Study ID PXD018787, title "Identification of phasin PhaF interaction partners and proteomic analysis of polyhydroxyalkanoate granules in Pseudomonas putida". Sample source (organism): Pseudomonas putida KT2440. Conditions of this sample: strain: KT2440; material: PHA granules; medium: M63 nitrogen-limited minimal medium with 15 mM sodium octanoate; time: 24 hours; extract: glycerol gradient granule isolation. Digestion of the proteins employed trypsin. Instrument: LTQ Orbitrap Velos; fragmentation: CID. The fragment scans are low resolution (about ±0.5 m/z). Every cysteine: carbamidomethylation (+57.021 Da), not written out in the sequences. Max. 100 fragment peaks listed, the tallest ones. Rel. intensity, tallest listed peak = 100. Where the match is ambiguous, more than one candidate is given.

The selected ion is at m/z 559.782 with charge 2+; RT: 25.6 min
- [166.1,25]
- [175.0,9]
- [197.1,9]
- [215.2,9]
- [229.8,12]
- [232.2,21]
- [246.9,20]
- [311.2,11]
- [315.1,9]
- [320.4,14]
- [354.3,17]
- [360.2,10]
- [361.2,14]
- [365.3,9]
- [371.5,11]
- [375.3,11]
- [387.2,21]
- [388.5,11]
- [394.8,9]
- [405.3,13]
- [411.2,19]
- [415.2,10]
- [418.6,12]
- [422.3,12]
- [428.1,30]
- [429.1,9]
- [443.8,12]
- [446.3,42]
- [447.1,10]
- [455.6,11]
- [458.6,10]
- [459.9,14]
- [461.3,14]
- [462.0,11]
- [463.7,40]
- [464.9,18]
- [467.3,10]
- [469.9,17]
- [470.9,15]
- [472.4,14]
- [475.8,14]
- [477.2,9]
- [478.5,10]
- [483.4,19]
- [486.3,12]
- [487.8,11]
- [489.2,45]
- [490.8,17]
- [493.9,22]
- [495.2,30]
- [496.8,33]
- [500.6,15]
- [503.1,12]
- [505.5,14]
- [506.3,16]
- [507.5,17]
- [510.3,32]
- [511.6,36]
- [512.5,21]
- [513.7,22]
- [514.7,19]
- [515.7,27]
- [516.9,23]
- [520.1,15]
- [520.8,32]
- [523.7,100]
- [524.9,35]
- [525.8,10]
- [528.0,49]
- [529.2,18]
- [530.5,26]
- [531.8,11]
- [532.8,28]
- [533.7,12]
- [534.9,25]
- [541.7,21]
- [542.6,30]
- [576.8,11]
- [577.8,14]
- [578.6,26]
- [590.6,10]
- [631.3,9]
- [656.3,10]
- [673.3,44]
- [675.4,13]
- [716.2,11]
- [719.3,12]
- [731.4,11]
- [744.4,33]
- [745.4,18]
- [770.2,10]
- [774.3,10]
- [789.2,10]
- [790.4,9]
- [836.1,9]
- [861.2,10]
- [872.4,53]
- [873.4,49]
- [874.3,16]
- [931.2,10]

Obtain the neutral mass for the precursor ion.
With 1.00728 as the proton mass, (m/z − 1.00728) × 2 = 1117.549 Da.

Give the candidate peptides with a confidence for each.
VM[+15.9949]QALAQEGR
Assignment confidence: 99%

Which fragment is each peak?
y1 +R at 175.0, y2 +G at 232.2, y3 +E at 361.2, y4 +Q at 489.2, y6 +LA at 673.3, y7 +A at 744.4, y8 +Q at 872.4, y9^2+ +M[+15.9949] at 510.3, b4 at 446.3, y6-NH3 at 656.3, b4 iso1 at 447.1, y7 iso1 at 745.4

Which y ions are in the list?
y1, y2, y3, y4, y6, y7, y8 and y9.

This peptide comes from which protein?
Histidine lysine / arginine / ornithine ABC transporter-ATP binding subunit (hisP, Q88EI0), residues 191 to 200.

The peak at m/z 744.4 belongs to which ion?
The signal at m/z 744.4 corresponds to y7, namely the last 7 residues (ALAQEGR), charge 1+.